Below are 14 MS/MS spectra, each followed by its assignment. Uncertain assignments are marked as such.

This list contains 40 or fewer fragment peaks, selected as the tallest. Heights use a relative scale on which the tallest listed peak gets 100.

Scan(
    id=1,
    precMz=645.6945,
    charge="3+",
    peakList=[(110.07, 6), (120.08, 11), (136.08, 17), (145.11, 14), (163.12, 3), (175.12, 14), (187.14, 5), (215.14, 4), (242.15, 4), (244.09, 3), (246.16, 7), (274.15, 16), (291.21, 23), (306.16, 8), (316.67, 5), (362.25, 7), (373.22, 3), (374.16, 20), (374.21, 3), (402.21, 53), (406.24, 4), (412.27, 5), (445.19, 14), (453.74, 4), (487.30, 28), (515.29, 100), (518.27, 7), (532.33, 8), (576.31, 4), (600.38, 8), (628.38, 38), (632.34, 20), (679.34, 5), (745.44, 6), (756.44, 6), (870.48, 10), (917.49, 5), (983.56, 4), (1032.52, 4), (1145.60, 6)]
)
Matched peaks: no ion series assigned
Likeliest peptide: unidentified
Neutral mass: 1934.062 Da

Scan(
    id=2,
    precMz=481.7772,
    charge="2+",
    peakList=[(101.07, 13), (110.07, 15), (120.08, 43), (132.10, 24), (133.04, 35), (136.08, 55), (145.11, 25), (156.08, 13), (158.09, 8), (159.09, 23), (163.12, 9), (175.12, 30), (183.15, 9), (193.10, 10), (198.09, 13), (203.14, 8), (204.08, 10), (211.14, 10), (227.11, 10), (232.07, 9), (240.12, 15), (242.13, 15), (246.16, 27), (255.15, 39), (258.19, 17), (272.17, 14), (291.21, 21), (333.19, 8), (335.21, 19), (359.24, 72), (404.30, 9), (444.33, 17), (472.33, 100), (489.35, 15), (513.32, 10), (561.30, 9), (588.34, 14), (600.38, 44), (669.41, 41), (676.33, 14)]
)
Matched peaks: no ion series assigned
Likeliest peptide: unidentified
Neutral mass: 961.540 Da

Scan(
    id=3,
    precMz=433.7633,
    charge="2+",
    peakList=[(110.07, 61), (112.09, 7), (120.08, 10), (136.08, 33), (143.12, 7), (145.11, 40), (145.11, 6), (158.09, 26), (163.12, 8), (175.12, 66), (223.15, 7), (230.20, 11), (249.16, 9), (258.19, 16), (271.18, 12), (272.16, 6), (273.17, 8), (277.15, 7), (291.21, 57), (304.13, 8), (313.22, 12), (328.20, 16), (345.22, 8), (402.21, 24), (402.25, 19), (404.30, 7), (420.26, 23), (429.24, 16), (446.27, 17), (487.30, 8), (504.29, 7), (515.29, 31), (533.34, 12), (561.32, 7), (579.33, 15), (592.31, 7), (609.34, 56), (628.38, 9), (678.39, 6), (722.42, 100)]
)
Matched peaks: no ion series assigned
Likeliest peptide: not identified
Neutral mass: 865.512 Da

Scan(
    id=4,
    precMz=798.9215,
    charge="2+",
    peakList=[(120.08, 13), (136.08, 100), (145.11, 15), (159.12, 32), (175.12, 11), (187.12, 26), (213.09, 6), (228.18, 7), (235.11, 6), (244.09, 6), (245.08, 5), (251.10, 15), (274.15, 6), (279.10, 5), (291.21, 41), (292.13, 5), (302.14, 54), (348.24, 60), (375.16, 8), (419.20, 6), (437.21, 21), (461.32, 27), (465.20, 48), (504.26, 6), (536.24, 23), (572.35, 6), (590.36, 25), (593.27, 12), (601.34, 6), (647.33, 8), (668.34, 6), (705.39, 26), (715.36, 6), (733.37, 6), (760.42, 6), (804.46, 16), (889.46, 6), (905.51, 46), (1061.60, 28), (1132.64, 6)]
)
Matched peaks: no ion series assigned
Likeliest peptide: no reliable match
Neutral mass: 1595.828 Da

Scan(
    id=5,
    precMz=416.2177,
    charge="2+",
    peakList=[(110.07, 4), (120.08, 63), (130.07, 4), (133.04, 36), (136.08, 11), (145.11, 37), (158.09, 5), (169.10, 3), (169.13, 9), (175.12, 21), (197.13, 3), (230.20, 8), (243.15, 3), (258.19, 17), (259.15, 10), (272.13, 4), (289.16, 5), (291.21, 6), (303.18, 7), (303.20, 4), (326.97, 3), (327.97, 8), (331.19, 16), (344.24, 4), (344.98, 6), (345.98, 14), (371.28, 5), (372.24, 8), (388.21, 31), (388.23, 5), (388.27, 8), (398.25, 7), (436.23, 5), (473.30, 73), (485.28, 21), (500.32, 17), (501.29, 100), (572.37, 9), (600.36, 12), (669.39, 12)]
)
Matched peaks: no ion series assigned
Likeliest peptide: not identified
Neutral mass: 830.421 Da

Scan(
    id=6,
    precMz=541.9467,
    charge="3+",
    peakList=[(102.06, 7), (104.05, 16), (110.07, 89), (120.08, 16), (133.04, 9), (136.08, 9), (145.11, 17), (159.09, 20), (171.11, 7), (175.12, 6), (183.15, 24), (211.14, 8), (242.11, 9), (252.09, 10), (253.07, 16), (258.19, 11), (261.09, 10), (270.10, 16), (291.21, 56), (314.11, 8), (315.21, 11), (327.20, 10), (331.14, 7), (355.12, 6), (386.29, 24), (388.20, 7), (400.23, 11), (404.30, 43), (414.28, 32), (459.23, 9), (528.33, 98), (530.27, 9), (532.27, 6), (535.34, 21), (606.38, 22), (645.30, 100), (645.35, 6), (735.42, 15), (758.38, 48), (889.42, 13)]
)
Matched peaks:
imm E 102.06
imm C(cam) 133.04
intact tag 145.11
y1 291.21
b2 315.21
b4 528.33
Likeliest peptide: [iTRAQ4plex]-VANVERSC[Carbamidomethyl]TGDK[iTRAQ4plex]
Match probability: 40%
Neutral mass: 1622.818 Da

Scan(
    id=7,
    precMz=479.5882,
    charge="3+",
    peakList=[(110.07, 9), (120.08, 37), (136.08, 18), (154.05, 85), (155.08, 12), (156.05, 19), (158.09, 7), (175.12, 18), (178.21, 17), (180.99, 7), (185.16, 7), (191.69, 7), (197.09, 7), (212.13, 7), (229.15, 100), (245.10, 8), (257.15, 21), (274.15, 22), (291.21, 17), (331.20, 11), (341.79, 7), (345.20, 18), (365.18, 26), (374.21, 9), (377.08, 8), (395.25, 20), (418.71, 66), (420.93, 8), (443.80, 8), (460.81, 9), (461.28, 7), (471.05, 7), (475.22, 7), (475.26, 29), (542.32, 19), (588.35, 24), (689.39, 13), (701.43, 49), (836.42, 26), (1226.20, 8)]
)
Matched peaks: no ion series assigned
Likeliest peptide: unknown
Neutral mass: 1435.743 Da

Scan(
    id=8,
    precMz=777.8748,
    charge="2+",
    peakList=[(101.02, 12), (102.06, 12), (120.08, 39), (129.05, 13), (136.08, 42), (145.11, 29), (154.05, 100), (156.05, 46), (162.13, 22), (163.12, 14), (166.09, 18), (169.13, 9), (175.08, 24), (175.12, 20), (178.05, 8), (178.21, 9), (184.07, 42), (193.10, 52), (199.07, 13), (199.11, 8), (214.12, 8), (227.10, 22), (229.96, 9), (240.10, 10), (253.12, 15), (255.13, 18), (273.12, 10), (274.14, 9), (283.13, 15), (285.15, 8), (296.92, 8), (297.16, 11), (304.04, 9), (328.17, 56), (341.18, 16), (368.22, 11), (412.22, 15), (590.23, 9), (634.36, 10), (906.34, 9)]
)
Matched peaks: no ion series assigned
Likeliest peptide: no peptide assigned
Neutral mass: 1553.735 Da

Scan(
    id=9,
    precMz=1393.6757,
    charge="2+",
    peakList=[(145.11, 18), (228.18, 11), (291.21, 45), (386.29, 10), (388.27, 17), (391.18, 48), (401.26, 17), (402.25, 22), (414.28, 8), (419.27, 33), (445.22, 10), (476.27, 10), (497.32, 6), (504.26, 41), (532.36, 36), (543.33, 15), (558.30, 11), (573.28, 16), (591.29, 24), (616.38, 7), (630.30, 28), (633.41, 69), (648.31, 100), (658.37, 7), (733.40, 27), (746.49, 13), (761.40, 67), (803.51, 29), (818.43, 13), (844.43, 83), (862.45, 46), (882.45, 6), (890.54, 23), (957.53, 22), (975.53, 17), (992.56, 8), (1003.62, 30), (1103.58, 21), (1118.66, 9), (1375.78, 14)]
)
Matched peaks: no ion series assigned
Likeliest peptide: unidentified
Neutral mass: 2785.337 Da

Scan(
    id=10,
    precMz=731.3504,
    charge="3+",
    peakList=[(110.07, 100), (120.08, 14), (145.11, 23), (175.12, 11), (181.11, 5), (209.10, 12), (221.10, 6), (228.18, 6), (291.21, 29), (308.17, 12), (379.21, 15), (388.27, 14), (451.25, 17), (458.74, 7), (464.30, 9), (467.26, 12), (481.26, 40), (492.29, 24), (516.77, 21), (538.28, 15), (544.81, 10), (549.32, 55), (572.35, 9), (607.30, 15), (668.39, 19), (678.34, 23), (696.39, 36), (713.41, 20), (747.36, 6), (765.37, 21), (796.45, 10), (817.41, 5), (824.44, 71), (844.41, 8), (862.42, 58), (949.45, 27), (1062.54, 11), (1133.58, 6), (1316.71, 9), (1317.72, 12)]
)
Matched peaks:
imm H 110.07
intact tag 145.11
y1 175.12
b12^2 747.36
b6-H2O 844.41
b6 862.42
b7 949.45
Likeliest peptide: [iTRAQ4plex]-TYTSQHSQPSTMTAHQSR
Match probability: 40%
Also possible: [iTRAQ4plex]-TTNSTRTWLM[Oxidation]TSSSESSR, probability 5%
Neutral mass: 2191.029 Da

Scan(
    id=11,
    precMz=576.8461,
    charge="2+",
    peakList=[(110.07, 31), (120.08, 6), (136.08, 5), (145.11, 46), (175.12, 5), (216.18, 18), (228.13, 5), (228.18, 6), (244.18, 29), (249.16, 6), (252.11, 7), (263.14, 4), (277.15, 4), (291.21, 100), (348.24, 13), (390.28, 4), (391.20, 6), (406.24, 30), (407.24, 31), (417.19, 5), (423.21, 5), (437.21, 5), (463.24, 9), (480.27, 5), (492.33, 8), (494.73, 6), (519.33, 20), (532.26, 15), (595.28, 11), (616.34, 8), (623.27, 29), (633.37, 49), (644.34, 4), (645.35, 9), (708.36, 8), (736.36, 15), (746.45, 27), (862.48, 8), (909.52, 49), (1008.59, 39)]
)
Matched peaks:
imm Y 136.08
intact tag 145.11
a1 216.18
internal IN 228.13
b1 244.18
internal YI-CO 249.16
internal YI 277.15
y1 291.21
internal YIN 391.20
y2 406.24
b2 407.24
a3 492.33
y3 519.33
y4-NH3 616.34
y4 633.37
y5 746.45
b6 862.48
y6 909.52
Likeliest peptide: [iTRAQ4plex]-VYINLDK[iTRAQ4plex]
Match probability: 90%
Modified residues: an iTRAQ 4-plex tag on the N-terminus and an iTRAQ 4-plex tag on K7
Molecular formula: C48[13C]6H89N11[15N]2O14
Neutral mass: 1151.678 Da

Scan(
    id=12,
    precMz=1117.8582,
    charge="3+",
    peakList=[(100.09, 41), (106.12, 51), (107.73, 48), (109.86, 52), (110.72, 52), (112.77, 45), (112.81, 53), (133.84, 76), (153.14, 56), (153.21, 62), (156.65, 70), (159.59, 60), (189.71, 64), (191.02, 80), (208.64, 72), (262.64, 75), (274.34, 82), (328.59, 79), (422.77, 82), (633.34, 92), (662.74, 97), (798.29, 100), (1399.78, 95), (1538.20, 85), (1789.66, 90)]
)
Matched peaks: no ion series assigned
Likeliest peptide: no reliable match
Neutral mass: 3350.553 Da

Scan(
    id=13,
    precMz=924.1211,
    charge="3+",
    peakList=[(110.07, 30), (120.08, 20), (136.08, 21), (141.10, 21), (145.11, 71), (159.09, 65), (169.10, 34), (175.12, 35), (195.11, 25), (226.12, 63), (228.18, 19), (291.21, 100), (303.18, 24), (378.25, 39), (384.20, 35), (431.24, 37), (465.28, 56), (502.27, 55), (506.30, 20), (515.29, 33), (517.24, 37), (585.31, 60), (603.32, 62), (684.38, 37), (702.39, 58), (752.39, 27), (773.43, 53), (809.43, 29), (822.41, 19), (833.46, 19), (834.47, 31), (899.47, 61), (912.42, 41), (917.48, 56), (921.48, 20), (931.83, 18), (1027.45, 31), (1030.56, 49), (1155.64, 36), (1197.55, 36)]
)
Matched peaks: no ion series assigned
Likeliest peptide: no confident match
Neutral mass: 2769.341 Da

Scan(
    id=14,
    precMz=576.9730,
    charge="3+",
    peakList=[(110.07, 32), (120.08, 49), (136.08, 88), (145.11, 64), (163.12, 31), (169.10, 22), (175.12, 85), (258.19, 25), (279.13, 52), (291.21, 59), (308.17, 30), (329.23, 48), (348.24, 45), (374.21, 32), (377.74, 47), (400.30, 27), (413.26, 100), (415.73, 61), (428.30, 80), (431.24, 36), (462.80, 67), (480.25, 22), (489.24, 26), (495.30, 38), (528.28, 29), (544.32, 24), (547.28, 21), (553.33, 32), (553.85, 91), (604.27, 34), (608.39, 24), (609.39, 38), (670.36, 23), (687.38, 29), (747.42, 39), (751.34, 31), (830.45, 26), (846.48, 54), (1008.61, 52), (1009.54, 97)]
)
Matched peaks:
imm F 120.08
intact tag 145.11
y1 175.12
b7 830.45
Likeliest peptide: [iTRAQ4plex]-SVLNQSGTTEFVFR
Match probability: 55%
Neutral mass: 1727.897 Da

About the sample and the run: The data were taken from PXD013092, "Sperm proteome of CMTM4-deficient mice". Sample from Mus musculus. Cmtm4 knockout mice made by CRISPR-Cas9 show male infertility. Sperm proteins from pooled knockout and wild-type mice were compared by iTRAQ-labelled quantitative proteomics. The proteins had been digested by trypsin. Mass spectrometer: Q Exactive.